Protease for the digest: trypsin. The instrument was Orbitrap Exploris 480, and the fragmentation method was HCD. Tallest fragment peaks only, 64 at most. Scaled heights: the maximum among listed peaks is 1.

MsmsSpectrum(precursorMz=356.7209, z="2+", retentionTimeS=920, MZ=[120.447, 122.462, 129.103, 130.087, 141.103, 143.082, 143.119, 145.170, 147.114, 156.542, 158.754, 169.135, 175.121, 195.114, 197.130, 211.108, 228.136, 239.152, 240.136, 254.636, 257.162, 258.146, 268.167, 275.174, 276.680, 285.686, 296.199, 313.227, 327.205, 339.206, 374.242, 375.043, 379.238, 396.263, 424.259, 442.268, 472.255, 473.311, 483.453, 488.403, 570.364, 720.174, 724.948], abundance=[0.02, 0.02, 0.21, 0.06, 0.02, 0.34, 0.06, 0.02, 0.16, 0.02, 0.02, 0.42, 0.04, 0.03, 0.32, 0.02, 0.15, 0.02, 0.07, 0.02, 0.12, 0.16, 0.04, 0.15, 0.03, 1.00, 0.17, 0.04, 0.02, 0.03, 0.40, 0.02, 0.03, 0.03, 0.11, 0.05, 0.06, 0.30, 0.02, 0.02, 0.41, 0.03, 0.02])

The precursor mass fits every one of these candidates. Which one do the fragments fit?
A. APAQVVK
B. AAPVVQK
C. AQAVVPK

B (AAPVVQK). For the b and y ions, the match counts are 3 for A, 9 for B and 1 for C.

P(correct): 99%
Assigned peaks: 285.686 (y5++) | 169.135 (int. PV-CO) | 570.364 (y5) | 374.242 (y3) | 143.082 (b2) | 197.130 (int. PV) | 473.311 (y4) | 129.103 (y1-H2O) | 296.199 (int. PVV) | 258.146 (y2-NH3) | 147.114 (y1) | 275.174 (y2) | 228.136 (int. VQ) | 257.162 (y2-H2O) | 424.259 (int. PVVQ) | 240.136 (b3) | 130.087 (y1-NH3) | 268.167 (int. APV) | 339.206 (b4) | 327.205 (int. VVQ)